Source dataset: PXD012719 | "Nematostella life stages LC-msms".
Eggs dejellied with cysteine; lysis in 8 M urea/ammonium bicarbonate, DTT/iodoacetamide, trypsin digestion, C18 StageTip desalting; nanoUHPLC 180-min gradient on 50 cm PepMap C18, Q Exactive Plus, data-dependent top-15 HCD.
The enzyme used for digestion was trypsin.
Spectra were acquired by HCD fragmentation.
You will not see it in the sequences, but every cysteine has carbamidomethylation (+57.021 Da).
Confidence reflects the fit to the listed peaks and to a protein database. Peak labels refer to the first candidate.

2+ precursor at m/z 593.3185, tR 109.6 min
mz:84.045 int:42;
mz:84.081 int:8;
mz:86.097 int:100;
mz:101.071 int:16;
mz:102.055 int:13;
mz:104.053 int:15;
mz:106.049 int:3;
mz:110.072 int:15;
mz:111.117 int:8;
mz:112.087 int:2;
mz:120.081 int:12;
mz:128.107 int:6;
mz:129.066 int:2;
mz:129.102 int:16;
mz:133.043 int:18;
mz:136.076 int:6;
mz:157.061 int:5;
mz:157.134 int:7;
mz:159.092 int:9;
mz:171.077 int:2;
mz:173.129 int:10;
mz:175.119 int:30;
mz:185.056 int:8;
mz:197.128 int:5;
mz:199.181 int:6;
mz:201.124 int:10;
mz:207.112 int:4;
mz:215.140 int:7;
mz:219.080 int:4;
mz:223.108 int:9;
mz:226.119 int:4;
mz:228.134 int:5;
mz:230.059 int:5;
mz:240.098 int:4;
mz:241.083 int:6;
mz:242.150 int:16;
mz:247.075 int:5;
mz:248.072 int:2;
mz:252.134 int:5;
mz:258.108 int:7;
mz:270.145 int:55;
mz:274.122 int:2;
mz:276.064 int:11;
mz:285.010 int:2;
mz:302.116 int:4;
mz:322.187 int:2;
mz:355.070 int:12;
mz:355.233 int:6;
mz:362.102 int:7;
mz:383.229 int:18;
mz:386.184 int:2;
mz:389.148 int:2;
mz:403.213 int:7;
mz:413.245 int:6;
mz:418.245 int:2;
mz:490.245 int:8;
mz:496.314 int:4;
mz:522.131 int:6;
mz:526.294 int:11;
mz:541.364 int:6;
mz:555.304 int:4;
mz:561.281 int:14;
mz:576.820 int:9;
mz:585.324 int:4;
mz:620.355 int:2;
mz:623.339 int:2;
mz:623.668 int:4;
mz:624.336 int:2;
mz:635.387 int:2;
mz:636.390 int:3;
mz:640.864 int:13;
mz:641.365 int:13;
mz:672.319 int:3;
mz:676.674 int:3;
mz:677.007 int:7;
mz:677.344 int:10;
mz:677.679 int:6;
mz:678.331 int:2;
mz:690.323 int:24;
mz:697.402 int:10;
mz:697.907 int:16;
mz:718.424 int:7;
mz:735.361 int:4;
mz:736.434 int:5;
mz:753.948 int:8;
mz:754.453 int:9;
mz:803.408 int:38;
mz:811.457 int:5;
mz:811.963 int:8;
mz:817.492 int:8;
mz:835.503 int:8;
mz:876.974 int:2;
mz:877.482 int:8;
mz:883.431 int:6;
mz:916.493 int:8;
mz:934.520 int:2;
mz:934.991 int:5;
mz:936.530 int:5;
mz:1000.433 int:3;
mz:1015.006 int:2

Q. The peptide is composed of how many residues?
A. The peptide is 10 residues long.

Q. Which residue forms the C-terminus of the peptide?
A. R (arginine).

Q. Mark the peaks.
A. 84.045 -> immonium E-18, 86.097 -> immonium L/I, 101.071 -> immonium Q, 102.055 -> immonium E, 104.053 -> immonium M, 112.087 -> immonium R-17, 129.066 -> a1, 157.061 -> b1, 175.119 -> y1, 242.150 -> a2, 252.134 -> b2-18, 270.145 -> b2, 355.233 -> a3, 383.229 -> b3, 386.184 -> y3-17, 403.213 -> y3, 490.245 -> y4, 496.314 -> b4, 561.281 -> y5, 672.319 -> y6-18, 690.323 -> y6, 803.408 -> y7, 916.493 -> y8

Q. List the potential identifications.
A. (fo)-QLIIEASPMR (0.90)

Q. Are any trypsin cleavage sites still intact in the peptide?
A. No missed cleavages.

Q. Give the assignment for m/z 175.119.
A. Ion: y1. m/z: 175.119. Corresponds to the last residue (R), charge 1+.

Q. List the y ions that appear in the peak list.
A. y1, y3, y4, y5, y6, y7 and y8.

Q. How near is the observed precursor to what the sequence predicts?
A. theoretical_mz=593.3184; error=+0.1 ppm.